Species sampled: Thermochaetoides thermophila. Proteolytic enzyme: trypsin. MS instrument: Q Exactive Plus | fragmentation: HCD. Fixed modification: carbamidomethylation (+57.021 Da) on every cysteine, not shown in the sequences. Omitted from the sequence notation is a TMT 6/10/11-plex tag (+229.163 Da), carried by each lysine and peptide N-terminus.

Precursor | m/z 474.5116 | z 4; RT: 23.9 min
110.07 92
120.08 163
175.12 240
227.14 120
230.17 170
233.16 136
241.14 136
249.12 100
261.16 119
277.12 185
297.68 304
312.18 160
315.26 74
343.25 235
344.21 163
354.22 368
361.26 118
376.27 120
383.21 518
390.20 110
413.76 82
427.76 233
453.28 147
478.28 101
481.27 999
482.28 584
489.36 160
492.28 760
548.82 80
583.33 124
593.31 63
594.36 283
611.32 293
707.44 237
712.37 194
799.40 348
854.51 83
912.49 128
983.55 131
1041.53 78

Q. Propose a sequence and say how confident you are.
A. NHILFEISTEVAHR
Estimated probability: 99%

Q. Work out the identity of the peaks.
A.
481.27 b2+
492.28 b6++
482.28 y4+
383.21 y3+
354.22 b4++
799.40 y7+
297.68 b3++
611.32 y5+
594.36 b3+
175.12 y1+
707.44 b4+
427.76 b5++
712.37 y6+
277.12 internal-FE
230.17 whole tag
120.08 imm F
344.21 b1+
312.18 y2+
453.28 a2+
233.16 internal-LF-CO
241.14 b2++
983.55 b6+
912.49 y8+
583.33 b8-H2O++
261.16 internal-LF
390.20 internal-LFE
249.12 internal-FE-CO
110.07 imm H
854.51 b5+
548.82 b7++
1041.53 y9+
593.31 y5-H2O+

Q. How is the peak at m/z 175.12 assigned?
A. The peak at m/z 175.12 is y1+: the last residue (R), charge 1+.

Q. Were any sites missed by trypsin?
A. No missed cleavages.